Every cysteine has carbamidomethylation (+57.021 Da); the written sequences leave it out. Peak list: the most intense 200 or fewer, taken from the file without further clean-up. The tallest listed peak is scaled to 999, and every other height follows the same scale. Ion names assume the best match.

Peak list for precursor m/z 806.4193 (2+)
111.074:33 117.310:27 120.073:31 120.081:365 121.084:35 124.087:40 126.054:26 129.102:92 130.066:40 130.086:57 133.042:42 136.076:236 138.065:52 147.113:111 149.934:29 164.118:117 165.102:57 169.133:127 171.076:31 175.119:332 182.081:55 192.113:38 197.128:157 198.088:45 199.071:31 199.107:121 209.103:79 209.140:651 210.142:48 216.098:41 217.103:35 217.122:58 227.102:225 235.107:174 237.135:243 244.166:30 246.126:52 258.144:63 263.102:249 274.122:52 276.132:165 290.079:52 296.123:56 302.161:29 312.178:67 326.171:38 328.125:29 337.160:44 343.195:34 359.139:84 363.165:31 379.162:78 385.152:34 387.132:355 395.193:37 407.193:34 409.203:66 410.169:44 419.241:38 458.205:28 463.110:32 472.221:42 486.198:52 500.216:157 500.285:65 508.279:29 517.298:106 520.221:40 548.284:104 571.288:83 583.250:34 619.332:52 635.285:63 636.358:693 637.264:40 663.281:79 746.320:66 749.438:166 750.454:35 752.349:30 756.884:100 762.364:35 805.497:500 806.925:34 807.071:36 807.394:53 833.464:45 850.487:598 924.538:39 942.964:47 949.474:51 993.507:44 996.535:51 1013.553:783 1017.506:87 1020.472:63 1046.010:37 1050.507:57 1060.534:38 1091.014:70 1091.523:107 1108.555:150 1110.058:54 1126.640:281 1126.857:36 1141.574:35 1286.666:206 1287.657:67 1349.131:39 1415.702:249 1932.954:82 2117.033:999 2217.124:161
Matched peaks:
ion	m/z
immonium C(cam)	133.042
immonium Y	136.076
a2	169.133
y1	175.119
b2	197.128
y2	312.178
b3	326.171
int(PEC)	387.132
a4	458.205
b4	486.198
int(PECL)	500.216
y5-NH3	619.332
y5	636.358
int(PECLY)	663.281
y6	749.438
y12++	756.884
y7-NH3	833.464
y7	850.487
y8	1013.553
y9	1126.640
y10	1286.666
y11	1415.702
ID: VPECLYTLPNLHR (near certain, 99%)
Elemental formula: C72H114N20O20S
Theoretical neutral mass: 1610.8239 Da
Precursor error: +0.1 ppm
Cleavages seen: 10 of 12
Source protein: Protein flightless-1 homolog (Flii, Q5RKI5)
Location: 238-250
Residues whose order the peaks leave open: P9-L11

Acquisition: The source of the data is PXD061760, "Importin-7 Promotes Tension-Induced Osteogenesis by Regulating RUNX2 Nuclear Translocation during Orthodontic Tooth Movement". Taxon: Rattus norvegicus. Sample details: material: bone marrow mesenchymal stem cells (lysate); pull-down: anti-IPO7 antibody; extract: immunoprecipitate. The proteins were cleaved with trypsin. The peptides were measured on Q Exactive. The software merged each recognised isotope cluster into one peak at charge 1.